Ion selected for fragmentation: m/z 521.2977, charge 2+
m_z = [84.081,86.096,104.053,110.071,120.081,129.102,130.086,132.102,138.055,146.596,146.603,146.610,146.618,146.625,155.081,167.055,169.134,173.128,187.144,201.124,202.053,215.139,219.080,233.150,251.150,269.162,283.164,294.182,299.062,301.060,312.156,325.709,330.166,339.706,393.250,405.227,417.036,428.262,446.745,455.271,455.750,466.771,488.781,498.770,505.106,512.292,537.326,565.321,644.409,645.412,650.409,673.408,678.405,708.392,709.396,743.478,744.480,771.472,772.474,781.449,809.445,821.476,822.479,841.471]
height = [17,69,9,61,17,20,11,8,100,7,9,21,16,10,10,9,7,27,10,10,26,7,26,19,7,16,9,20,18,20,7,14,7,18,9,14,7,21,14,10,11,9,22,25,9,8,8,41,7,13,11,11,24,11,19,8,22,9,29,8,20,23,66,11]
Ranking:
* SLARHLMTL [very strong]
Molecular formula: C45H80N14O12S; Error: +0.7 ppm; Share of listed intensity explained: 37%; Backbone bonds with an ion: 6 of 8; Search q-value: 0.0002; Protein match: Adenylosuccinate lyase (ADSL, P30566); Residues: 306-314; Neutral mass: 1040.581 Da
Peak identities:
86.096	imm. L/I
104.053	imm. M
110.071	imm. H
132.102	y1
173.128	a2
201.124	b2
215.139	y2-18
233.150	y2
283.164	b5^2
339.706	b6^2
405.227	b7^2
428.262	b4
446.745	b8-18^2
455.750	b8^2
512.292	precursor-18^2
537.326	a5
565.321	b5
650.409	a6
678.405	b6
781.449	a7
809.445	b7
841.471	y7

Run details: Material from Homo sapiens was analysed. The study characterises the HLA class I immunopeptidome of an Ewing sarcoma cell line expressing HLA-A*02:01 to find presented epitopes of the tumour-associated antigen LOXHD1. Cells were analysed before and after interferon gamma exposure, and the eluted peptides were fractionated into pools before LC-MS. Conditions of this sample: run type: fraction series; strain: SK-N-MC expressing HLA-A*02:01; material: cells; health: Ewing sarcoma; treatment: interferon gamma; dose: 100 IU/mL; time: 24 h; extract: HLA class I peptides (bb7.2 immunoprecipitation); fraction: 3. No protease was used to prepare these peptides. Instrument: Orbitrap Fusion, HCD.